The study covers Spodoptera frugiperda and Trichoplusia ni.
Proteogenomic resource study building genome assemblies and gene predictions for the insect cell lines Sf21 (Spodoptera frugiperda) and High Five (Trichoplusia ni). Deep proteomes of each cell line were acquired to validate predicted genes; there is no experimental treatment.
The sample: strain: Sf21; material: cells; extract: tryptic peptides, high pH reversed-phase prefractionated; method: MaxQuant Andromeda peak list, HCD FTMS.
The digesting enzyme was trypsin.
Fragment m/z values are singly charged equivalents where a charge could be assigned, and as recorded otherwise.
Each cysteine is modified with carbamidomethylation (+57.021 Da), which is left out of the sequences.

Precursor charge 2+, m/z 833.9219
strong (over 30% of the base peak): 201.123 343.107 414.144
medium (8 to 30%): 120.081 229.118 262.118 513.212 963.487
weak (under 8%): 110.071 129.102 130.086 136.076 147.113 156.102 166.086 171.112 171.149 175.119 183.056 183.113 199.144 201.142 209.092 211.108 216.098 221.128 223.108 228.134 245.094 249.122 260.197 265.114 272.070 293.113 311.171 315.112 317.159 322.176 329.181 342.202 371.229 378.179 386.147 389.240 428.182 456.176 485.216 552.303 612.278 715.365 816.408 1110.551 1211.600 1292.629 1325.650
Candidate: DILNTFFTYYELK [0.99]
Molecular formula: C81H115N15O23; Theoretical neutral mass: 1665.8290 Da; Error: +0.1 ppm; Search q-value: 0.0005; Observed mass: 1665.829 Da; Residues the ladder does not order: D1-I2
Fragment assignments: {"y1": 147.11, "y2": 260.20, "y3": 389.24, "y4": 552.30, "y5": 715.37, "y6": 816.41, "y7": 963.49, "y8": 1110.55, "y9": 1211.60, "y10": 1325.65, "b2": 229.12, "b3": 342.20, "y1-H2O": 129.10, "y1-NH3": 130.09, "y3-H2O": 371.23, "b2-H2O": 211.11, "a2": 201.12, "internal LNT-H2O": 311.17, "internal LNT": 329.18, "internal TYY": 428.18, "internal YYE": 456.18, "imm. F": 120.08, "imm. Y": 136.08}